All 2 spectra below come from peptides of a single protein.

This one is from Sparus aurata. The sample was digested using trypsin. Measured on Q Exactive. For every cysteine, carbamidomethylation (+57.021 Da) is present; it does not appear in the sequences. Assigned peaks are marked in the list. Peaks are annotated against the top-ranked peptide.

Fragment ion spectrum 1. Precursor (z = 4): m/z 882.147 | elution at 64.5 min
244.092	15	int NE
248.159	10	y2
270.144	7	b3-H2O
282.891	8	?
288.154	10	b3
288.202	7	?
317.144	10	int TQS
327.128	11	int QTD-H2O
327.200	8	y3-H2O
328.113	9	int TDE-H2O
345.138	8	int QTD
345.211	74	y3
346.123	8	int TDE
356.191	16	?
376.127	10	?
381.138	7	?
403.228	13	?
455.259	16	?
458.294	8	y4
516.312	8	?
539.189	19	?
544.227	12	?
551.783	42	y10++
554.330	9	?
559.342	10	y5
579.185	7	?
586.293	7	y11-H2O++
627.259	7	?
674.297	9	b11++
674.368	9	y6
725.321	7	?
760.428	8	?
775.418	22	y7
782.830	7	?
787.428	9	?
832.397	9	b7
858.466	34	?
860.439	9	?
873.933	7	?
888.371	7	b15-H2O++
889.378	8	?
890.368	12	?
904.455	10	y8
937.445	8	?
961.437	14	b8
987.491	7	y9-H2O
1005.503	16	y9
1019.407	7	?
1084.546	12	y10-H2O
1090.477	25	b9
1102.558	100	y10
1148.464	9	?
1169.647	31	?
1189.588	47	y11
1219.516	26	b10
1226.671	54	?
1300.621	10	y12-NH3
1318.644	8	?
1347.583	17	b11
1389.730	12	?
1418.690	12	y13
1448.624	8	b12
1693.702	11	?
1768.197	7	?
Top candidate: SLSMQREEEEQTDETANETQSPTETDTLPTK
Assignment confidence: very strong, 99%

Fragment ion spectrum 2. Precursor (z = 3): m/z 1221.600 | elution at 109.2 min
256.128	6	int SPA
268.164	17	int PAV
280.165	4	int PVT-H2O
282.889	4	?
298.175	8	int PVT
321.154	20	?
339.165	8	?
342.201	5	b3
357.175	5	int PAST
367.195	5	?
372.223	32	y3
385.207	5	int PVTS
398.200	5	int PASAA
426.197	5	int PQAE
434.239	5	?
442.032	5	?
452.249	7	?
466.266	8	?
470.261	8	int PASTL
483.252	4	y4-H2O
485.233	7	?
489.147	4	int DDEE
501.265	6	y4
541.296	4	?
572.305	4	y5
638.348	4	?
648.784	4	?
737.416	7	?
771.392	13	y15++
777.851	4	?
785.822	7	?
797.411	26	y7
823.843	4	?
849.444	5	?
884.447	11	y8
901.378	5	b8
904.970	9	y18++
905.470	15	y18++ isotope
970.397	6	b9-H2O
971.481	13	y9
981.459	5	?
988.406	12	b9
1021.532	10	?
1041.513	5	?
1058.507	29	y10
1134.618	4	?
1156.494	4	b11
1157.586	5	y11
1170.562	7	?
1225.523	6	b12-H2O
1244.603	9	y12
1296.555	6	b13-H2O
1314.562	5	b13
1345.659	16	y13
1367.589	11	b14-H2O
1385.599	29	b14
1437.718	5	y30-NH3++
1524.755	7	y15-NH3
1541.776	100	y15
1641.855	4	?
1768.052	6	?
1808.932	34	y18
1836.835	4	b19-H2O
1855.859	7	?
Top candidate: VEIADDEESPASAAPASTLPAVPVTSVSSSPQAEPQK
Assignment confidence: very strong, 99%

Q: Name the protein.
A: Zinc finger protein 185 with LIM domain (znf185, A0A671VRK1).

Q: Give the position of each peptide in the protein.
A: VEIADDEESPASAAPASTLPAVPVTSVSSSPQAEPQK (188-224), SLSMQREEEEQTDETANETQSPTETDTLPTK (763-793).

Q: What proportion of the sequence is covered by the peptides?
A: 68/1139 residues (6%).